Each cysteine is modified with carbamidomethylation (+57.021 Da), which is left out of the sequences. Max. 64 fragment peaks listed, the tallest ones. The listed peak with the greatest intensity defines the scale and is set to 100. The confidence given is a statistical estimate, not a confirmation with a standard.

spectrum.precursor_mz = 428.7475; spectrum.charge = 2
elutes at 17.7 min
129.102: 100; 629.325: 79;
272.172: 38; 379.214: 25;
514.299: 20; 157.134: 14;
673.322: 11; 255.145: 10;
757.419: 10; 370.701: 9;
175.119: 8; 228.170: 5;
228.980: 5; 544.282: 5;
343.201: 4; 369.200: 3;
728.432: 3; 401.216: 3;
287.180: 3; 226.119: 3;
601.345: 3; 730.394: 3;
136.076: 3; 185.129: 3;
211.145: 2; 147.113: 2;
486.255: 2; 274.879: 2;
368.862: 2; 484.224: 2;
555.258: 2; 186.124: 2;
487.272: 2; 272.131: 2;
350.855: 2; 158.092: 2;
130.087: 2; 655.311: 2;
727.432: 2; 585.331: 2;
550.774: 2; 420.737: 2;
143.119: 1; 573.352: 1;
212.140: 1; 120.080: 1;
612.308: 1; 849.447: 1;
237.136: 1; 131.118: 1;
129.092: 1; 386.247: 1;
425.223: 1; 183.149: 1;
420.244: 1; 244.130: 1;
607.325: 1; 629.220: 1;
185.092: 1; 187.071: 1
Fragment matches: [(175.119, "y1 +R"), (272.172, "y2 +P"), (401.216, "y3 +E"), (514.299, "y4 +L"), (629.325, "y5 +D"), (757.419, "y6 +K"), (379.214, "y6²⁺"), (228.170, "b2 +VK"), (343.201, "b3 +D"), (585.331, "b5 +LE"), (158.092, "y1-NH3"), (255.145, "y2-NH3"), (612.308, "y5-NH3"), (370.701, "y6-NH3²⁺"), (211.145, "b2-NH3"), (244.130, "int KD"), (486.255, "int KDLE")]
Ranking:
  VKDLEPR (prob. 99%)
PTMs: none | Elemental formula: C37H65N11O12 | Neutral mass: 855.480 Da

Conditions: Recorded for this sample: organism: Metallosphaera javensis; material: whole cells; treatment: none (host monoculture). Protease for the digest: trypsin. Mass spectrometer Orbitrap Exploris 480, fragmentation HCD.